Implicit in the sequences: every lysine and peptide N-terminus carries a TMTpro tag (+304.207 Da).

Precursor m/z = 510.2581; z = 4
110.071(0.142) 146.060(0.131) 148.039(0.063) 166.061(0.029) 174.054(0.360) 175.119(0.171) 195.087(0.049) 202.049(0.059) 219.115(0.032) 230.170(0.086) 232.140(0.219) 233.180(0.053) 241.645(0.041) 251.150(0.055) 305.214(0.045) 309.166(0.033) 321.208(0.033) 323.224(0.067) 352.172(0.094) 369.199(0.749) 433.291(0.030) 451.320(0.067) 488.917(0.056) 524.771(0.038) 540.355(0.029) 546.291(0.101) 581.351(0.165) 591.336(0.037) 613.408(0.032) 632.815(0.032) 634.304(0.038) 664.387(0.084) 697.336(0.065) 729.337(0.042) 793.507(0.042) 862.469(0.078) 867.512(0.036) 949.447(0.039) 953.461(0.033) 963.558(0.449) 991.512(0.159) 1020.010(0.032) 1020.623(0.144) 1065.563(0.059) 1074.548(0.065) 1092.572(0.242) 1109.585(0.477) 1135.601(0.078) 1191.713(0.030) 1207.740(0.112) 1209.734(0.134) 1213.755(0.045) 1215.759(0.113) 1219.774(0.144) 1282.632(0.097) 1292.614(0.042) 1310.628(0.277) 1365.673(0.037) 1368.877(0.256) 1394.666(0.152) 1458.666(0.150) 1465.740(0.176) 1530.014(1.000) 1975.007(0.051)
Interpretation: RNSAEETW(+31.99)M(+15.99)VIHGR
How sure: highly likely, 90%
Mods: dioxidation on W8 and oxidation on M9
Chemical formula: C79[13C]7H137N25[15N]2O28S
Precursor mass error: +0.5 ppm
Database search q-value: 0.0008
Protein match: Cytochrome b5 type B (Cyb5b, Q9CQX2)
Protein positions: 31-44
Peaks accounted for: 110.07 -> H immonium, 175.12 -> y1, 232.14 -> y2, 241.65 -> y4 2+, 305.21 -> cleaved tag, 352.17 -> y3-NH3, 369.20 -> y3, 581.35 -> y5, 664.39 -> y6-CH4SO, 729.34 -> b9 2+, 862.47 -> b5, 991.51 -> b6, 1074.55 -> b7-H2O, 1282.63 -> a8, 1292.61 -> b8-H2O, 1310.63 -> b8

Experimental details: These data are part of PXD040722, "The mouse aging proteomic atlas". Material from Mus musculus was analysed. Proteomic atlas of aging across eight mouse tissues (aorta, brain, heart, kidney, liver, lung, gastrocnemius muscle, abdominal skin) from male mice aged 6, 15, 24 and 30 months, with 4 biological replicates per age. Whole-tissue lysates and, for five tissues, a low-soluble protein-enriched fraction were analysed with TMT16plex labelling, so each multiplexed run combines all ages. The sample: strain: C57BL/6J; genotype: wild type; mixed in run: ages 6, 15, 24 and 30 months. Digestion of the proteins employed trypsin. The peptides were measured on Orbitrap Fusion Lumos.